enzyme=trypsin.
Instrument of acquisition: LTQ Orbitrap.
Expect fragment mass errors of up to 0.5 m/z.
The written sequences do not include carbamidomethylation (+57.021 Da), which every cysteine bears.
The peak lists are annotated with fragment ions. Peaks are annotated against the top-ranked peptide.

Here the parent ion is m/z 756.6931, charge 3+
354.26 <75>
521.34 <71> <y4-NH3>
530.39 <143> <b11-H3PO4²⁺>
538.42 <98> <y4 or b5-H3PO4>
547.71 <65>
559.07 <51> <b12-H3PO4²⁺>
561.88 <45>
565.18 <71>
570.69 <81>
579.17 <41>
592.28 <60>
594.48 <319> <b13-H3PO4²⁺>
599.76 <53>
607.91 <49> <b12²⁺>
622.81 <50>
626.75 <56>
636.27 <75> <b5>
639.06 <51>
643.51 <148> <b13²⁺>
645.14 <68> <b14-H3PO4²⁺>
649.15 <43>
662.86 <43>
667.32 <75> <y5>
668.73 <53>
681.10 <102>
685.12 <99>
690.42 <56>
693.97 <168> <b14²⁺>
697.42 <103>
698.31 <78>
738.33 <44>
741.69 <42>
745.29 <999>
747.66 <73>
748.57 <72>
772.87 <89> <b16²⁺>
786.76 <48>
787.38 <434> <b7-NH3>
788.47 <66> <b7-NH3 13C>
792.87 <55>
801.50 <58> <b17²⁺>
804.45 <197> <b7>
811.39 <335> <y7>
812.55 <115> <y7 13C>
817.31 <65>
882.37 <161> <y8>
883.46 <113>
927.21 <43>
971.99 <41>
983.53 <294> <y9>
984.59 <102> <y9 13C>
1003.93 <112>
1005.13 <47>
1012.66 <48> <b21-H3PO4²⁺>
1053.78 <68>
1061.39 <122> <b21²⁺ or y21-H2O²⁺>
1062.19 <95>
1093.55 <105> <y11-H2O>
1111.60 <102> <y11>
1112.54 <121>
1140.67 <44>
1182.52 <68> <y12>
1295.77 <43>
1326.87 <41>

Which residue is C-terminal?
K (lysine).

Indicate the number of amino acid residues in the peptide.
22 residues.

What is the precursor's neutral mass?
Taking the proton mass 1.00728 off the m/z and then multiplying by 3 gives 2267.057 Da.

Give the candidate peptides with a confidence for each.
#1 QARLS[Phospho]PAPGQAGATASGEDLYK - 99%

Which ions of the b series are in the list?
b5, b7, b12, b13, b14, b16 and b17.

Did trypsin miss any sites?
The enzyme failed to cut after R3, giving a count of 1.